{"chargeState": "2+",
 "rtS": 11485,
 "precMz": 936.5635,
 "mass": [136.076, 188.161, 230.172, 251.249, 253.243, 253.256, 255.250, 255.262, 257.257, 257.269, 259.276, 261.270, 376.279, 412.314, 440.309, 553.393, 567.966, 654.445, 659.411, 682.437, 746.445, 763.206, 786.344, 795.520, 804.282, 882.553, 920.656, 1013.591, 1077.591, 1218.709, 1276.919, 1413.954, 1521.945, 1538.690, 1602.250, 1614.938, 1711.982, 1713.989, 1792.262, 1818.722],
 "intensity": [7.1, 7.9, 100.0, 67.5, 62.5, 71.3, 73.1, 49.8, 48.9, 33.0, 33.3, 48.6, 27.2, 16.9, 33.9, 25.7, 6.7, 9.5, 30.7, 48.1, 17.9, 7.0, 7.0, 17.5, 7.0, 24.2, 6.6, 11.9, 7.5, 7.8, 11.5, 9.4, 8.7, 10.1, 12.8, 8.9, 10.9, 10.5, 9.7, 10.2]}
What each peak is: 376.279 [y1 +K[TMT6plex]] | 659.411 [y3 +PW] | 746.445 [y4 +S] | 1077.591 [y7 +SMI] | 440.309 [b2 +[TMT6plex]-PL] | 553.393 [b3 +L] | 682.437 [b4 +E] | 795.520 [b5 +I] | 882.553 [b6 +S] | 1013.591 [b7 +M] | 412.314 [a2] | 654.445 [a4] | 230.172 [intact tag]
Best match: [TMT6plex]-PLLEISMISPWK[TMT6plex] - 99%
Elemental formula: C83[13C]8H148N16[15N]2O21S | Bond coverage: 9 of 11 | Observed mass: 1871.112 Da | Peptide ends: one end was not made by the enzyme | Order not shown by the fragments: P1-L2, P10-W11

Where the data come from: The biological material was derived from Mytilus galloprovincialis. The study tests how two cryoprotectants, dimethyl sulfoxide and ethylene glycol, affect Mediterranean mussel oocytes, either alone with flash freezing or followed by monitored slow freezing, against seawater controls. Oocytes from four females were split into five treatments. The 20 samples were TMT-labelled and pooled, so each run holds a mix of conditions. Experimental condition: material: oocytes; multiplexed conditions: seawater control, DMSO 1.5 M, ethylene glycol 1.5 M, each cryoprotectant with flash freezing or monitored slow freezing; fraction: 8. Cleavage enzyme: trypsin. Data were collected on LTQ Orbitrap Elite.